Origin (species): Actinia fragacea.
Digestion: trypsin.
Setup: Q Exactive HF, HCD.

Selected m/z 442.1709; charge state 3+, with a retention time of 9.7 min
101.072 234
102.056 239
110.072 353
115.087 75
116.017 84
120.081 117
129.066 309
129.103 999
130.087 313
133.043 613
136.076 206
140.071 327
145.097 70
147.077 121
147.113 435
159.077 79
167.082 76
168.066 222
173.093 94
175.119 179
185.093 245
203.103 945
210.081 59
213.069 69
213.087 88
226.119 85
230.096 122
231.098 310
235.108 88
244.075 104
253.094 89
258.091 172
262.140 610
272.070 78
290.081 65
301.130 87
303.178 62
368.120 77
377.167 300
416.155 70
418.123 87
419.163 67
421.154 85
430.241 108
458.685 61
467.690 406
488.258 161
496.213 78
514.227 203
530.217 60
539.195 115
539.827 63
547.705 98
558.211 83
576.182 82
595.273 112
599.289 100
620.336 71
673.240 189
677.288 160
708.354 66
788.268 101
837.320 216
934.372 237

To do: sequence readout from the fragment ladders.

Precursor neutral mass is 1323.491 Da (m/z 442.1709, charge state 3+).

y series (read from the C-terminus; start 19.018, water plus a proton):
y1 147.113: +128.095 = K
y2 262.140: +115.027 = D
y3 377.167: +115.027 = possibly D
y4 514.227: +137.060 = H
y5 677.288: +163.061 = Y
y6 837.320: +160.032 = C(+57.02)
y7 934.372: +97.052 = P
The gap from the last y ion to the whole peptide (MH+) is 390.13, which corresponds to a gap, not read here

So far the sequence reads <gap 390.13>PC(cam)YH<gap 115.027>DK, with masses in place of the unread parts.

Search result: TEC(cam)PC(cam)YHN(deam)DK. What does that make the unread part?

The gap of 390.13 is TEC(cam), calculated 390.121.
The gap of 115.027 is N(deam), calculated 115.027.
Its calculated mass is 1323.486 Da, and the precursor gives 1323.491.

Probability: 99%
Identified fragments: 102.056 (imm. E); 110.072 (imm. H); 129.103 (y1-H2O+); 130.087 (y1-NH3+); 133.043 (imm. C(cam)); 136.076 (imm. Y); 147.113 (y1+); 203.103 (a2+); 213.087 (b2-H2O+); 230.096 (internal C(cam)P-CO); 231.098 (b2+); 253.094 (internal HN(deam)); 258.091 (internal C(cam)P); 262.140 (y2+); 272.070 (internal EC(cam)-H2O); 290.081 (internal EC(cam)); 301.130 (internal YH); 368.120 (internal HN(deam)D); 377.167 (y3+); 416.155 (internal YHN(deam)); 418.123 (internal C(cam)PC(cam)); 419.163 (y6++); 421.154 (internal PC(cam)Y); 458.685 (y7-H2O++); 467.690 (y7++); 496.213 (y4-H2O+); 514.227 (y4+); 539.195 (y8-NH3++); 547.705 (y8++); 558.211 (internal PC(cam)YH); 673.240 (internal PC(cam)YHN(deam)); 677.288 (y5+); 788.268 (internal PC(cam)YHN(deam)D); 837.320 (y6+); 934.372 (y7+)